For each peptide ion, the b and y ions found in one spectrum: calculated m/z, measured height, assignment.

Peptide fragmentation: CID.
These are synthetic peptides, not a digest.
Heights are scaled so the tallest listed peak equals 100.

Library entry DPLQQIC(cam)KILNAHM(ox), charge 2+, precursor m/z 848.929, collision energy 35
303.112	4	y2
326.171	2	b3
374.149	2	y3
454.230	3	b4
488.192	4	y4
492.253	1	b8++
558.289	1	y9++
582.288	4	b5
601.276	6	y5
605.337	1	b10++
622.318	1	y10++
662.358	1	b11++
686.347	4	y11++
695.372	7	b6
697.877	2	b12++
714.360	4	y6
742.889	4	y12++
766.406	17	b13++
791.416	100	y13++
842.455	1	y7
855.403	1	b7
983.498	2	b8
1002.486	8	y8
1096.582	6	b9
1115.570	5	y9
1209.666	7	b10
1243.629	3	y10
1323.709	3	b11
1371.687	1	y11
1394.746	5	b12
1484.771	1	y12
1531.805	1	b13

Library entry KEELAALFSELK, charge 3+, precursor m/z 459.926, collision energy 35
147.113	3	y1
194.097	1	b3++
195.123	1	y3++
258.145	1	b2
260.197	7	y2
286.158	5	b5++
312.174	33	y5++
321.676	9	b6++
368.716	34	y6++
378.219	61	b7++
387.187	3	b3
389.239	10	y3
404.234	16	y7++
451.753	74	b8++
476.271	36	y4
495.269	8	b9++
496.295	3	y9++
500.271	6	b4
559.790	7	b10++
560.816	5	y10++
571.309	19	b5
616.332	15	b11++
623.340	100	y5
625.337	13	y11++
642.346	74	b6
736.424	10	y6
755.430	26	b7
807.461	4	y7
878.498	1	y8
902.498	1	b8
989.530	1	b9
1118.573	1	b10
1120.625	1	y10

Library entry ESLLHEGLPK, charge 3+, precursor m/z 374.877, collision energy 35
147.113	1	y1
207.639	1	y4++
217.082	1	b2
244.166	1	y2
290.658	1	b5++
340.690	12	y6++
355.179	1	b6++
357.250	14	y3
383.690	1	b7++
414.271	10	y4
440.232	1	b8++
443.250	1	b4
453.774	100	y8++
488.759	2	b9++
497.290	4	y9++
543.314	7	y5
580.309	1	b5
680.373	1	y6
709.352	1	b6
793.457	1	y7
879.457	1	b8
906.541	1	y8

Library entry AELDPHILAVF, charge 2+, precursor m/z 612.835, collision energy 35
201.087	7	b2
265.155	11	y2
314.171	4	b3
332.158	1	b6++
336.192	2	y3
350.213	1	y6++
398.739	1	y7++
429.198	17	b4
445.243	2	b8++
449.276	3	y4
456.253	2	y8++
480.761	10	b9++
512.795	13	y9++
526.251	1	b5
530.295	100	b10++
562.360	2	y5
577.316	3	y10++
663.310	1	b6
699.419	1	y6
776.394	4	b7
796.472	20	y7
889.478	10	b8
911.499	12	y8
960.515	27	b9
1024.583	14	y9
1059.583	47	b10

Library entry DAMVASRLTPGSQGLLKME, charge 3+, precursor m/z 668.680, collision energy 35
187.071	1	b2
204.102	1	y3++
279.101	19	y2
318.112	9	b3
366.179	3	b7++
407.196	15	y3
409.726	1	y7++
417.180	9	b4
422.721	4	b8++
453.242	1	y8++
473.245	46	b9++
488.217	4	b5
520.280	10	y4
521.771	11	b10++
530.279	98	y10++
550.282	2	b11++
575.249	2	b6
580.803	13	y11++
593.798	3	b12++
633.364	6	y5
637.345	7	y12++
657.827	7	b13++
686.338	3	b14++
690.385	12	y6
715.395	3	y13++
731.350	6	b7
742.880	20	b15++
758.911	12	y14++
794.430	47	y15++
799.422	62	b16++
818.444	5	y7
843.964	50	y16++
844.435	50	b8
863.469	89	b17++
905.476	2	y8
909.484	8	y17++
928.990	100	b18++
945.482	65	b9
962.498	2	y9
1042.535	1	b10
1059.550	34	y10
1099.556	1	b11
1160.598	2	y11
1186.589	1	b12
1273.682	1	y12
1314.647	1	b13
1371.669	1	b14
1429.783	1	y13
1484.753	1	b15
1597.837	1	b16

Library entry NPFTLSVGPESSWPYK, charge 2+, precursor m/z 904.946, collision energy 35
310.176	1	y2
359.171	2	b3
407.229	16	y3
460.219	3	b4
497.237	1	y8++
525.748	1	y9++
573.303	4	b5
575.282	1	y10++
593.308	6	y4
618.798	1	y11++
660.335	6	b6
675.340	1	y12++
680.340	3	y5
759.404	6	b7
767.372	4	y6
799.398	9	y14++
816.425	11	b8
847.925	10	y15++
896.415	15	y7
993.468	32	y8
1042.520	2	b10
1050.489	100	y9
1129.552	1	b11
1149.557	15	y10
1216.584	2	b12
1236.589	24	y11
1349.674	8	y12
1402.664	10	b13
1450.721	7	y13
1499.717	1	b14
1597.790	1	y14
1662.780	1	b15

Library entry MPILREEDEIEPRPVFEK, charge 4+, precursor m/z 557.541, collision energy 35
212.116	1	y3++
229.101	2	b2
259.154	1	y6+++
276.155	1	y2
291.504	1	y7+++
306.189	1	b5++
310.176	1	y5++
334.519	1	y8+++
342.185	5	b3
372.213	2	y9+++
388.227	3	y6++
415.228	2	y10+++
423.224	2	y3
435.231	3	b7++
436.753	100	y7++
453.570	2	y11+++
455.269	3	b4
492.745	8	b8++
496.584	6	y12+++
501.274	12	y8++
522.292	10	y4
536.940	17	b13+++
539.598	44	y13+++
557.816	1	y9++
569.291	2	b14+++
591.632	3	y14+++
602.314	3	b15+++
611.370	2	b5
613.808	9	b10++
619.345	5	y5
622.338	10	y10++
651.336	5	b16+++
667.021	71	y16+++
678.329	30	b11++
679.851	11	y11++
694.351	6	b17+++
726.856	6	b12++
740.412	3	b6
744.372	6	y12++
775.446	1	y6
804.906	1	b13++
808.894	3	y13++
853.433	7	b14++
869.455	2	b7
872.499	3	y7
902.967	2	b15++
943.486	1	y15++
984.482	1	b8
1000.028	1	y16++
1001.541	1	y8
1041.022	1	b17++
1048.555	1	y17++
1113.525	2	b9
1114.625	1	y9
1226.609	1	b10
1243.668	1	y10

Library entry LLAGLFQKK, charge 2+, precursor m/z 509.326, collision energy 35
147.113	1	y1
227.175	28	b2
275.208	3	y2
298.213	6	b3
332.213	1	y5++
355.234	7	b4
360.724	4	y6++
396.242	82	y7++
403.266	3	y3
436.274	1	b8++
452.784	44	y8++
468.318	5	b5
550.335	19	y4
615.386	2	b6
663.419	8	y5
720.440	32	y6
743.445	3	b7
791.477	100	y7
871.540	5	b8
904.561	4	y8

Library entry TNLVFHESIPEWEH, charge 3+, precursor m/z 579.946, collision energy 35
216.098	11	b2
236.103	1	y3++
285.119	1	y2
329.182	8	b3
349.151	100	y5++
356.692	1	b6++
405.693	2	y6++
421.214	1	b7++
428.250	4	b4
449.209	1	y7++
464.730	7	b8++
471.199	5	y3
521.272	32	b9++
569.798	1	b10++
600.241	4	y4
634.320	1	b11++
655.794	18	y10++
697.294	96	y5
705.328	41	y11++
712.378	3	b6
727.359	1	b12++
761.870	80	y12++
791.880	2	b13++
810.378	4	y6
818.891	5	y13++
841.420	1	b7
897.410	1	y7
928.452	8	b8
1026.453	1	y8
1041.536	25	b9
1163.512	1	y9
1267.632	1	b11

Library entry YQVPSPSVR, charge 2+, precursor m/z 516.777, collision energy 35
175.119	1	y1
273.156	1	y5++
274.187	1	y2
292.129	46	b2
321.682	1	y6++
361.219	1	y3
371.216	3	y7++
391.198	52	b3
435.246	1	y8++
458.272	1	y4
488.250	1	b4
545.304	1	y5
575.282	1	b5
642.357	100	y6
672.335	1	b6
741.425	34	y7
759.367	1	b7
858.436	1	b8
869.484	1	y8

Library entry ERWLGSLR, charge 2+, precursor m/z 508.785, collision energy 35
175.119	7	y1
273.174	1	y5++
286.151	6	b2
288.203	2	y2
293.161	1	b4++
365.188	1	b6++
366.214	1	y6++
375.235	2	y3
421.730	1	b7++
432.257	15	y4
444.264	100	y7++
472.230	1	b3
545.341	8	y5
585.314	3	b4
642.336	2	b5
729.368	4	b6
731.420	23	y6
842.452	11	b7
887.521	1	y7

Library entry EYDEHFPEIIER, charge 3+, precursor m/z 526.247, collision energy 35
175.119	4	y1
209.126	9	y3++
265.668	29	y4++
293.113	1	b2
304.162	27	y2
330.190	1	y5++
378.716	25	y6++
408.140	1	b3
417.246	100	y3
452.250	4	y7++
520.780	2	y8++
530.330	29	y4
580.748	1	b9++
585.301	16	y9++
637.290	1	b10++
642.815	40	y10++
659.372	13	y5
674.242	1	b5
724.346	1	y11++
756.425	8	y6
821.310	1	b6
903.493	1	y7
918.363	1	b7
1047.405	1	b8
1160.490	1	b9

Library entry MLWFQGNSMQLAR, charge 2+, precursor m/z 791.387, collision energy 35
245.132	3	b2
246.156	6	y2
359.240	12	y3
410.211	1	y7++
431.211	25	b3
487.299	21	y4
502.751	4	y9++
576.285	4	y10++
578.280	19	b4
618.339	15	y5
669.325	92	y11++
705.371	22	y6
706.338	32	b5
725.867	6	y12++
763.360	10	b6
819.414	17	y7
876.436	100	y8
877.403	19	b7
964.435	5	b8
1004.494	60	y9
1095.475	8	b9
1151.563	64	y10
1223.534	12	b10
1336.618	13	b11
1337.642	15	y11
1407.655	16	b12

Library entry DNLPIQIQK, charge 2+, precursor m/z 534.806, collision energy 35
230.077	35	b2
275.171	3	y2
315.203	9	y5++
343.161	24	b3
363.729	5	y6++
388.255	4	y3
420.271	9	y7++
440.214	1	b4
477.293	1	y8++
516.314	5	y4
553.298	2	b5
629.398	3	y5
681.357	2	b6
726.451	100	y6
794.441	4	b7
839.535	9	y7
922.499	5	b8